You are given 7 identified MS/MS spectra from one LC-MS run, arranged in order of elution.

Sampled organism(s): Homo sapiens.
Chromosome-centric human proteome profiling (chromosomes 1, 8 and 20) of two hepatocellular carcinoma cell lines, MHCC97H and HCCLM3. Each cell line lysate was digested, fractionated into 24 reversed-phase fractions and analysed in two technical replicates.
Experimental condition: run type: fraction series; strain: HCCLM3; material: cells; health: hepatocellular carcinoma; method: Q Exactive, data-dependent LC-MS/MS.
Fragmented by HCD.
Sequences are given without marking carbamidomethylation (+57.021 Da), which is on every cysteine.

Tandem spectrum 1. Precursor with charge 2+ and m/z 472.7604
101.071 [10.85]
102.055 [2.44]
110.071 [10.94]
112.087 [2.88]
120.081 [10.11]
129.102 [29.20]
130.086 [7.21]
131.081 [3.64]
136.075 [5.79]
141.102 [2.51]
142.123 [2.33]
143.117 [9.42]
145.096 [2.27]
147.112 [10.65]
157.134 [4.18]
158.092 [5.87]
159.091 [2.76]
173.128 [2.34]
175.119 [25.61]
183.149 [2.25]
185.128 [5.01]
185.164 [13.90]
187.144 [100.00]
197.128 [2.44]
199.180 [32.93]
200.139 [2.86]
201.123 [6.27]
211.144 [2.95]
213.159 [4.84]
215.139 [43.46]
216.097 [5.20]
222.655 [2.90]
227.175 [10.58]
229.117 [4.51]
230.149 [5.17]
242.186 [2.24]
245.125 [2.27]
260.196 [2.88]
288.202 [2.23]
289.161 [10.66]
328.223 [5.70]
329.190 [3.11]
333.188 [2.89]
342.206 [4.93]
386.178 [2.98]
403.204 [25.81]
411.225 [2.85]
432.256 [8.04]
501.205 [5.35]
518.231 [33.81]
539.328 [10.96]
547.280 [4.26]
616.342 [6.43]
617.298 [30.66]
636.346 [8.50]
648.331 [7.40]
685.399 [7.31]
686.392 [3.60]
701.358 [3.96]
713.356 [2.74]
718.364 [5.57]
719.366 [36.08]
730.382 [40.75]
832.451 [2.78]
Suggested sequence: TLLVN[Deamidated]NNR (secure)
Explained intensity: 59% | Bond coverage: 6 of 7 | Measured neutral mass: 943.506 Da
Peak assignments: 187.144 = a2, 215.139 = b2, 730.382 = y6, 518.231 = y4, 199.180 = internal-LL-CO, 617.298 = y5, 403.204 = y3, 175.119 = y1, 185.164 = internal-LV-CO, 289.161 = y2, 227.175 = internal-LL, 158.092 = y1-NH3, 328.223 = b3, 501.205 = y4-NH3, 213.159 = internal-LV, 386.178 = y3-NH3, 112.087 = immonium R-NH3, 713.356 = y6-NH3, 197.128 = b2-H2O

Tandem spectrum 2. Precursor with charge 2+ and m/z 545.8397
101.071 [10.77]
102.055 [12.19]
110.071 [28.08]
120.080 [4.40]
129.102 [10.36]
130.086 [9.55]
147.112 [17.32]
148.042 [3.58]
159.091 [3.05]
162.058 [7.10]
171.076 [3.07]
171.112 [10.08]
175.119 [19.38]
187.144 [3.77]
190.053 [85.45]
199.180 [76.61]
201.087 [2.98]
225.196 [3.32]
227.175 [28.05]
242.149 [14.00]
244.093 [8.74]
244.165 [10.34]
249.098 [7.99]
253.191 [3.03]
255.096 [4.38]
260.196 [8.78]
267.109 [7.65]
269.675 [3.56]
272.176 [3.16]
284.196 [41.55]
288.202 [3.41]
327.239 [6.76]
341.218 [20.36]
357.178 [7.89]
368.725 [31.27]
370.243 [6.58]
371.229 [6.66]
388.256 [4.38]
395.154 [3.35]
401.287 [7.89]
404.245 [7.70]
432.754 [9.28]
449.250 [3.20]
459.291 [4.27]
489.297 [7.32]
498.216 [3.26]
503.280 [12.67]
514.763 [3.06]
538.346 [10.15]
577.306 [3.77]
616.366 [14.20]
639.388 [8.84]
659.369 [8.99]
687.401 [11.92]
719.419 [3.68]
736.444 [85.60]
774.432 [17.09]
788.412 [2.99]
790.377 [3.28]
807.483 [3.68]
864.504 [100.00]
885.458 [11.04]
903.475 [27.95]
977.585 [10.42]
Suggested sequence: LLGAPTHILR (secure)
Explained intensity: 55% | Bond coverage: 9 of 9 | Measured neutral mass: 1089.665 Da
Peak assignments: 864.504 = y8, 736.444 = y6, 199.180 = a2, 284.196 = b3, 368.725 = y6++, 110.071 = immonium H, 227.175 = b2, 175.119 = y1, 242.149 = internal-LGA, 977.585 = y9, 538.346 = y4, 171.112 = internal-LG, 432.754 = y8++, 639.388 = y5, 401.287 = y3, 404.245 = y7++, 489.297 = y9++, 719.419 = y6-NH3, 807.483 = y7, 288.202 = y2, 449.250 = internal-PTHI

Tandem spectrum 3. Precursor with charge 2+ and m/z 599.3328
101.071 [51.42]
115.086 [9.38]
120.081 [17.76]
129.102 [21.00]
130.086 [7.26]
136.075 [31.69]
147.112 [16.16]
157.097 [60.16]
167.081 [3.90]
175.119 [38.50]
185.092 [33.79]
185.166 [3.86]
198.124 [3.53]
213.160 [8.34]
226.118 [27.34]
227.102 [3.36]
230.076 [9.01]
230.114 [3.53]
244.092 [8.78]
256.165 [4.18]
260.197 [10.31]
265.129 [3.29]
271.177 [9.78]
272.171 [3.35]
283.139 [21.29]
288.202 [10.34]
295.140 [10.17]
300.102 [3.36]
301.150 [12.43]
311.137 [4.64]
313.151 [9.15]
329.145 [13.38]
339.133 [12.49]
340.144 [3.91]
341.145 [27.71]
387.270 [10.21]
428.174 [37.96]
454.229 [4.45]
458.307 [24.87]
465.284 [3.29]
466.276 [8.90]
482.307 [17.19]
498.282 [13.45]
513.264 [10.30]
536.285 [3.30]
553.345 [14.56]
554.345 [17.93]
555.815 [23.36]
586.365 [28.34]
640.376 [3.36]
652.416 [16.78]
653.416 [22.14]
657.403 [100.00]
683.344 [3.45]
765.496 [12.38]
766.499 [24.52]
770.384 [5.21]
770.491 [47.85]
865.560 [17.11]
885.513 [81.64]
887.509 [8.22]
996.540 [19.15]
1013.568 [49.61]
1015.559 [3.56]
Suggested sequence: SPQDIAQAVLR (secure)
Explained intensity: 65% | Bond coverage: 10 of 10 | Measured neutral mass: 1196.651 Da
Peak assignments: 657.403 = y6, 885.513 = y8, 157.097 = a2, 101.071 = immonium Q, 1013.568 = y9, 770.491 = y7, 175.119 = y1, 428.174 = b4, 185.092 = b2, 586.365 = y5, 341.145 = internal-PQD, 226.118 = internal-PQ, 458.307 = y4, 555.815 = y10++, 996.540 = y9-NH3, 498.282 = y9-H2O++, 288.202 = y2, 387.270 = y3, 295.140 = b3-H2O, 271.177 = y2-NH3, 313.151 = b3, 244.092 = internal-QD, 213.160 = internal-VL, 454.229 = internal-PQDI, 167.081 = b2-H2O, 185.166 = internal-VL-CO, 198.124 = internal-PQ-CO, 640.376 = y6-NH3

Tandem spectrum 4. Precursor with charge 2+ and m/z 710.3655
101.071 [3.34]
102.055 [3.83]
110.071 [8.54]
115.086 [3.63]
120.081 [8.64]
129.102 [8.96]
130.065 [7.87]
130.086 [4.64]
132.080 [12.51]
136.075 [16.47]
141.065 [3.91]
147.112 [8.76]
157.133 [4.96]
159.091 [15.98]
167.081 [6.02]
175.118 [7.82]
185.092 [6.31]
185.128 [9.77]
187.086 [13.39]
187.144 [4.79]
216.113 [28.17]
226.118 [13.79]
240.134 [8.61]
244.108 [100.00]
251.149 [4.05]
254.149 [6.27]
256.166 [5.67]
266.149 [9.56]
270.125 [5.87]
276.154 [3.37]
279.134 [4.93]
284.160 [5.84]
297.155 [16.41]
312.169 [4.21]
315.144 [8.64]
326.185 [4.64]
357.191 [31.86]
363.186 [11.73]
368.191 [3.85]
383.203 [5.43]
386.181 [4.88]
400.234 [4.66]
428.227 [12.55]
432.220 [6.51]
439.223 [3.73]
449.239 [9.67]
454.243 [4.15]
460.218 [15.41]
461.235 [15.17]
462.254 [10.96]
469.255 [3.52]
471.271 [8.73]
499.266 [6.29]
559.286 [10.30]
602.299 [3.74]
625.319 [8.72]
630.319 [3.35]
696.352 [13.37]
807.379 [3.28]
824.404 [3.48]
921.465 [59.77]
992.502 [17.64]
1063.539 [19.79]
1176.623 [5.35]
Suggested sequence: GWLAAPQAYVSEK (secure)
Explained intensity: 73% | Bond coverage: 10 of 12 | Measured neutral mass: 1418.716 Da
Peak assignments: 244.108 = b2, 921.465 = y8, 357.191 = b3, 216.113 = a2, 1063.539 = y10, 992.502 = y9, 136.075 = immonium Y, 297.155 = internal-APQ, 159.091 = immonium W, 460.218 = internal-PQAY, 461.235 = y8++, 226.118 = internal-PQ, 696.352 = y6, 428.227 = b4, 363.186 = y3, 462.254 = y4, 559.286 = internal-PQAYV, 185.128 = internal-LA, 129.102 = y1-H2O, 147.112 = y1, 471.271 = a5, 625.319 = y5, 240.134 = internal-AAP, 499.266 = b5, 256.166 = internal-LAA, 1176.623 = y11, 157.133 = internal-LA-CO, 400.234 = a4, 130.086 = y1-NH3, 368.191 = internal-AAPQ, 102.055 = immonium E, 276.154 = y2, 101.071 = immonium Q, 807.379 = y7-NH3

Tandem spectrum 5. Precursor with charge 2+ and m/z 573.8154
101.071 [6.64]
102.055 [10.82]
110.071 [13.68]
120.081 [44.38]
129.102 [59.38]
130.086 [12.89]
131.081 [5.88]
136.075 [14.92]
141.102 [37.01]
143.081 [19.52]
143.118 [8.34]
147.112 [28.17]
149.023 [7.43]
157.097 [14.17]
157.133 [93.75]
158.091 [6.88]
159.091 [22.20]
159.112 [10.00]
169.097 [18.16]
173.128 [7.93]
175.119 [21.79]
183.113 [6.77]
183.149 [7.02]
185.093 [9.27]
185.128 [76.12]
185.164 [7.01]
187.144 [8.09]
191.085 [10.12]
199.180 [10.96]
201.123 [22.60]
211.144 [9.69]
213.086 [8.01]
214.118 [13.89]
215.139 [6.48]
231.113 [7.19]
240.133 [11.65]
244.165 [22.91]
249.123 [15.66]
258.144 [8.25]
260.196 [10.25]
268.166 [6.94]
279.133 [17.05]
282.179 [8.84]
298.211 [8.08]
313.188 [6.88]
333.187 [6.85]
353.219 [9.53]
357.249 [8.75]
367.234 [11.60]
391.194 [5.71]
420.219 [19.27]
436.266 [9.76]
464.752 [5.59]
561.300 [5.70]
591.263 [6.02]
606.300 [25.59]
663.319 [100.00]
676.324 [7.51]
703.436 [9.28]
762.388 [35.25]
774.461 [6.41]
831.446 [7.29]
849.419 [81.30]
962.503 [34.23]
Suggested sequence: ALLSVGWSTGR (secure)
Explained intensity: 55% | Bond coverage: 8 of 10 | Measured neutral mass: 1145.616 Da
Peak assignments: 663.319 = y6, 157.133 = a2, 849.419 = y8, 185.128 = b2, 129.102 = internal-VG-CO, 762.388 = y7, 962.503 = y9, 606.300 = y5, 201.123 = internal-LS, 159.091 = immonium W, 175.119 = y1, 420.219 = y4, 157.097 = internal-VG, 367.234 = b4-H2O, 298.211 = b3, 173.128 = internal-LS-CO, 158.091 = y1-NH3, 333.187 = y3, 183.113 = internal-LS-H2O

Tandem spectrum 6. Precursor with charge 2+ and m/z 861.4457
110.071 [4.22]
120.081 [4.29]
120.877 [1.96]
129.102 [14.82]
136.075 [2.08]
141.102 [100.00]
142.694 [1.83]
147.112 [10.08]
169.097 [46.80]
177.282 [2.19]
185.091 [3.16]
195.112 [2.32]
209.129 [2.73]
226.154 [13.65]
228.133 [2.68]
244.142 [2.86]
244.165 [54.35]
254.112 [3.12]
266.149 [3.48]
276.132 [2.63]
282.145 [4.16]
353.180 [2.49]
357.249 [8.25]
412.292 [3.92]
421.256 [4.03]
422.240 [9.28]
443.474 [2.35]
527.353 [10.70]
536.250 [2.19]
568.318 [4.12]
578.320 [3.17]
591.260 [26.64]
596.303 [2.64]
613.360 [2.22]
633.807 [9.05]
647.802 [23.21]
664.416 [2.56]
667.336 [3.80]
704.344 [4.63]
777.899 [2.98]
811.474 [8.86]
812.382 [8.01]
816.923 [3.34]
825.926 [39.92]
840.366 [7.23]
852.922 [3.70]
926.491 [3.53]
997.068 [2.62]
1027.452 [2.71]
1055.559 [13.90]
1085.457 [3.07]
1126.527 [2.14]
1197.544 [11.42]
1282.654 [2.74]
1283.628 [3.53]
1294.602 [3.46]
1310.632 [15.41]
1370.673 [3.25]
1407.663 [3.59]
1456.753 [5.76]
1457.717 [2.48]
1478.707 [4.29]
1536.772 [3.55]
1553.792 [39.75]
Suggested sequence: APPSSNIEDFHGLLPK (secure)
Explained intensity: 69% | Bond coverage: 11 of 15 | Measured neutral mass: 1720.877 Da
Peak assignments: 141.102 = a2, 244.165 = y2, 169.097 = b2, 825.926 = y15++, 1553.792 = y14, 129.102 = y1-H2O, 1055.559 = y9, 226.154 = y2-H2O, 527.353 = y5, 147.112 = y1, 811.474 = y7, 357.249 = y3, 1456.753 = y13, 120.081 = immonium F, 1478.707 = b14, 110.071 = immonium H, 282.145 = internal-PPS, 421.256 = internal-HGLL, 667.336 = b7, 852.922 = prec-NH3++, 1536.772 = y14-NH3, 266.149 = b3, 816.923 = y15-H2O++, 185.091 = internal-PS, 228.133 = internal-NI, 596.303 = internal-PPSSNI, 664.416 = y6, 353.180 = b4, 195.112 = internal-PP, 536.250 = b6-H2O

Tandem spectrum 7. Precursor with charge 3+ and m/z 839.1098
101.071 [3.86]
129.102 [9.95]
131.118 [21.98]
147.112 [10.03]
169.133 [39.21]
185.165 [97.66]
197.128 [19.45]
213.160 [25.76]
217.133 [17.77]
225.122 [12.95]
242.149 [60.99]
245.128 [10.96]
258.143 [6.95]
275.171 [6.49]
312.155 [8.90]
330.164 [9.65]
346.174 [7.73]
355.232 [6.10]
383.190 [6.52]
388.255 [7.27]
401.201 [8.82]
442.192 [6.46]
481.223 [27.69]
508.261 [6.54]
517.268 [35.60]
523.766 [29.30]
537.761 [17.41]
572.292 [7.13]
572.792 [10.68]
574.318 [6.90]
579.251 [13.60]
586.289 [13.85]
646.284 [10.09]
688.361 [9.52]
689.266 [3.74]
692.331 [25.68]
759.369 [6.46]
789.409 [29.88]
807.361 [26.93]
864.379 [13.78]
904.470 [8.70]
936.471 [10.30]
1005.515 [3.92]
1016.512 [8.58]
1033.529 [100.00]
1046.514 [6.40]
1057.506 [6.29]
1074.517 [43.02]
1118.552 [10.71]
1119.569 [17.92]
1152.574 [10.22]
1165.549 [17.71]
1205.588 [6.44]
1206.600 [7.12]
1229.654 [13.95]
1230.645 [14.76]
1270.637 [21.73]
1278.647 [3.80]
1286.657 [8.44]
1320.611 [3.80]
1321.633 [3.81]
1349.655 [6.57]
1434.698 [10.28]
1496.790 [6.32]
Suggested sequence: VIPSQEHLN[Deamidated]GPLPVPFTNGEIQK (probable); VIPSQ[Deamidated]EHLNGPLPVPFTNGEIQK (outside chance)
The doubt is over which residue is modified.
Explained intensity: 43% | Bond coverage: 10 of 22 | Measured neutral mass: 2514.308 Da
Peak assignments, assuming the first: 1033.529 = y9, 185.165 = a2, 517.268 = y9++, 789.409 = y7, 213.160 = b2, 692.331 = internal-PSQEHL, 1229.654 = y11, 579.251 = internal-PSQEH, 936.471 = y8, 646.284 = internal-PFTNGE, 147.112 = y1, 129.102 = y1-H2O, 688.361 = y6, 346.174 = internal-PFT, 388.255 = y3, 258.143 = y2-NH3, 574.318 = y5, 508.261 = y9-H2O++, 383.190 = internal-LN[Deamidated]GP, 275.171 = y2, 442.192 = internal-PSQE, 101.071 = immonium Q